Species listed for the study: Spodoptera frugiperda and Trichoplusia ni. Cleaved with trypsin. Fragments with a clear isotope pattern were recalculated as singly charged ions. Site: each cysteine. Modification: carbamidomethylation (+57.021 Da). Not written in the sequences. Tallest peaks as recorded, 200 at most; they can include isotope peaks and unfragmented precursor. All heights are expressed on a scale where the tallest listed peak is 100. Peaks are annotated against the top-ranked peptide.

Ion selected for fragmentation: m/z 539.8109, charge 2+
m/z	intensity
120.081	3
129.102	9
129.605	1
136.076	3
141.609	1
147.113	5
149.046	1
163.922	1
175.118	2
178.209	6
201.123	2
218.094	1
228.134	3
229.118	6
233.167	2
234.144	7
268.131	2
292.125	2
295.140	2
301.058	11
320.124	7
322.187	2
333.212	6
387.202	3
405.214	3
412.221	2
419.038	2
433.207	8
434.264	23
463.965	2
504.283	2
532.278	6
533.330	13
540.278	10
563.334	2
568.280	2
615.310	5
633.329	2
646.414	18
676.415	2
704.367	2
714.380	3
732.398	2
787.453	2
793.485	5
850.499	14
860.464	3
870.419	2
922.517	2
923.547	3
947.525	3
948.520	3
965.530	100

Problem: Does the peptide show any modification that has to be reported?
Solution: Yes, it bears deamidation on N2.

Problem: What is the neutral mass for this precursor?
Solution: Multiplying (m/z − 1.00728) by 2 gives a neutral mass of 1077.607 Da.

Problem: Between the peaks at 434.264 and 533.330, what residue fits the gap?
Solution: Gap of 99.066 observed, consistent with residue mass 99.068 for valine (V).

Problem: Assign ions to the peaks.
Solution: 120.081 -> imm. F, 129.102 -> y(1)-H2O, 147.113 -> y(1), 201.123 -> a(2), 229.118 -> b(2), 234.144 -> y(2), 268.131 -> b(3)-H2O, 320.124 -> internal N(+0.98)GF, 333.212 -> y(3), 405.214 -> a(4), 433.207 -> b(4), 434.264 -> y(4), 533.330 -> y(5), 646.414 -> y(6), 793.485 -> y(7), 850.499 -> y(8), 947.525 -> y(9)-H2O, 948.520 -> y(9)-H2O isotope, 965.530 -> y(9)

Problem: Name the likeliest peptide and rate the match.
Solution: IN(+0.98)GFLVTVSK (0.99)

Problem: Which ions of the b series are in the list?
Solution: b2 and b4.

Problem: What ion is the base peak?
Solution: The peak at m/z 965.530 belongs to y(9), i.e. the last 9 residues (NGFLVTVSK), charge 1+.

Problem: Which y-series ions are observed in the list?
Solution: y1, y2, y3, y4, y5, y6, y7, y8 and y9.